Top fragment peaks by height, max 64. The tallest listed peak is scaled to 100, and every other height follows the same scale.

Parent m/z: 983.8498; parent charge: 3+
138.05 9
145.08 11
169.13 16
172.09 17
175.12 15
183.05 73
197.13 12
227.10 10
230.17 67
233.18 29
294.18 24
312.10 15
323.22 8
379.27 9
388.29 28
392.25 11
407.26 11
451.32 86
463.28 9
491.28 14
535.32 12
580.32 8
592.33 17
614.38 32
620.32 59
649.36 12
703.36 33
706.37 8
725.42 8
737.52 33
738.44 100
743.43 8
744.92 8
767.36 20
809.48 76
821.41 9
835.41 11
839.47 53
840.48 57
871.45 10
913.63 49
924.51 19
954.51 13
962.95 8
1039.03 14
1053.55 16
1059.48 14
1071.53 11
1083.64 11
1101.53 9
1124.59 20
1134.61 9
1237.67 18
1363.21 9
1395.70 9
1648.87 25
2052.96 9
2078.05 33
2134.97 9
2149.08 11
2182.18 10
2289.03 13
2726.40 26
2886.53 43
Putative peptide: [TMTpro]-DAEM[Oxidation]PATEK[TMTpro]DLAEDAPW[Trp->Kynurenin]K[TMTpro]
Match probability: 85%
Elemental formula: C110[13C]21H208N24[15N]6O43S; Bond coverage: 10 of 17; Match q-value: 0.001; Organism: Mus musculus
Fragment assignments:
ion	m/z
a1	392.25
y1	451.32
a2	463.28
b2	491.28
a3	592.33
b3	620.32
b4-CH4SO	703.36
y3	738.44
b4	767.36
y4	809.48
b6-CH4SO	871.45
y5	924.51
y6	1053.55
b8-CH4SO	1101.53
y7	1124.59
y8	1237.67
b10-CH4SO	1648.87

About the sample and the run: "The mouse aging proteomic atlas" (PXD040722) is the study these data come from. Derived from Mus musculus. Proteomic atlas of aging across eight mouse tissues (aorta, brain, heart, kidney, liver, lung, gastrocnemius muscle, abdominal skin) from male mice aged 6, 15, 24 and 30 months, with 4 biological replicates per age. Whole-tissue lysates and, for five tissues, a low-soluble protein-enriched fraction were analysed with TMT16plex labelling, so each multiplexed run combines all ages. enzyme=trypsin. Acquired on Orbitrap Fusion Lumos.